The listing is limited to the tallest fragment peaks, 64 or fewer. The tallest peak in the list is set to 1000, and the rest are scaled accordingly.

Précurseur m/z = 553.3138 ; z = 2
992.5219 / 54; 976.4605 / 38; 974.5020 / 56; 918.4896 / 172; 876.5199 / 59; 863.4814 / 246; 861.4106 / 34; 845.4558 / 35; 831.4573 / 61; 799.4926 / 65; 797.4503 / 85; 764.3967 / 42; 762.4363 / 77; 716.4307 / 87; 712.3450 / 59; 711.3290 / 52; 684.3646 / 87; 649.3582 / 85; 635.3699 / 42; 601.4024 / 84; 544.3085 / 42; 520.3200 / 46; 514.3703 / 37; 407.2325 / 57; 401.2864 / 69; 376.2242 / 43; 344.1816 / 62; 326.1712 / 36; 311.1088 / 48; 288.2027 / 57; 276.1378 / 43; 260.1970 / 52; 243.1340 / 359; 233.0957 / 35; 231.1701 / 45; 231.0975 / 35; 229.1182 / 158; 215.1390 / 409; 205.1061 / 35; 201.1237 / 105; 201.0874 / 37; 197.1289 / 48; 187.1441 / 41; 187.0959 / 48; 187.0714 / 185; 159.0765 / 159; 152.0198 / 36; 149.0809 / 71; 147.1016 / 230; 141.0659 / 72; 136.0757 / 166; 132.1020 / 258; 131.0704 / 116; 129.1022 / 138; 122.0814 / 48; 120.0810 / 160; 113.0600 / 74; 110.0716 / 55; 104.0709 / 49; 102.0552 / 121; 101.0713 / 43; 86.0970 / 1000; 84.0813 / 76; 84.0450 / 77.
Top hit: LETLEIM[Oxidation]KL
Certainty: secure, 99%
Competing matches: nothing close
Elemental formula: C49H88N10O16S | Monoisotopic mass: 1104.6100 Da | Matched intensity: 44% | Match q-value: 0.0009 | Protein: Pyruvate dehydrogenase phosphatase regulatory subunit, mitochondrial (PDPR, Q8NCN5) | Location: 346-354 | Observed mass: 1104.613 Da | Order not shown by the fragments: L1-E2
Annotated peaks: 84.0450 E-H2O immonium, 84.0813 K-NH3 immonium, 86.0970 L/I immonium, 102.0552 E immonium, 132.1020 y1, 215.1390 a2, 231.0975 internal ET, 243.1340 b2, 260.1970 y2, 276.1378 internal M[Oxidation]K, 326.1712 b3-H2O, 344.1816 b3, 407.2325 y3, 520.3200 y4, 544.3085 precursor-H2O++, 649.3582 y5, 762.4363 y6, 799.4926 y7-CH4SO
Probable second peptide in the scan: GESDDSILRL [z=2] - 187.0714 b2, 288.2027 y2, 401.2864 y3, 514.3703 y4, 601.4024 y5, 716.4307 y6, 831.4573 y7, 918.4896 y8

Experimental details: Species of origin: Homo sapiens. The experiment did not involve protease digestion of the sample. Acquisition: HCD on Q Exactive.